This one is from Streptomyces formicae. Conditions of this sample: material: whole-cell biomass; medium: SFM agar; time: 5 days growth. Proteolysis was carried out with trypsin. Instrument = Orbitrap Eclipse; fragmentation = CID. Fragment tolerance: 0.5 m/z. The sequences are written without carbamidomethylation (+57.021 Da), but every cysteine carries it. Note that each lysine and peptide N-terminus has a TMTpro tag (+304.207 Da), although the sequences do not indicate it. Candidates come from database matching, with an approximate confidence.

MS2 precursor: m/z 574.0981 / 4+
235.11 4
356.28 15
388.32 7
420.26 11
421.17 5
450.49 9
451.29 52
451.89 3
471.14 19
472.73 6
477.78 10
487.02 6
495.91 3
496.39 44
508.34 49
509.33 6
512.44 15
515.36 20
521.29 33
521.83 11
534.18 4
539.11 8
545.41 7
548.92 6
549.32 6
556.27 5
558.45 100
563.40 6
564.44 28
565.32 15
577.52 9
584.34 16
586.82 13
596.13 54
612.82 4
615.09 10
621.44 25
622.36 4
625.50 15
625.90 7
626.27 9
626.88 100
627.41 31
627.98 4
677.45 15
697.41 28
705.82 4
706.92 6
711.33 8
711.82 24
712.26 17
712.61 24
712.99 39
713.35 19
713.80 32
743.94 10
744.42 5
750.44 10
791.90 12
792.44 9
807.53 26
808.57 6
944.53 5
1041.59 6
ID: DTSLKVPHGEIGK
Confidence: confident, 99%
Elemental formula: C84[13C]21H176N20[15N]6O29
Calculated mass: 2292.3623 Da
Matched intensity: 55%
From protein: DNA-directed RNA polymerase subunit beta (rpoB, A0A291QE99)
Location: 820-832
Protein's organism: Streptomyces formicae
Precursor neutral mass: 2292.363 Da
Marked peaks: y1 = 451.29; y2 = 508.34; y3 = 621.44; y4 = 750.44; y5 = 807.53; y6 = 944.53; y6^2+ = 472.73; y7 = 1041.59; y12^3+ = 625.50; b1 = 420.26; b5^2+ = 577.52; b6^2+ = 626.88; b8^2+ = 743.94; b8^3+ = 496.39; b9^3+ = 515.36; b10^3+ = 558.45; b11^3+ = 596.13; b12^3+ = 615.09; y7-H2O^2+ = 512.44; b2 or y7^2+ = 521.29; y2 13C = 509.33; y3 13C = 622.36; y5 13C = 808.57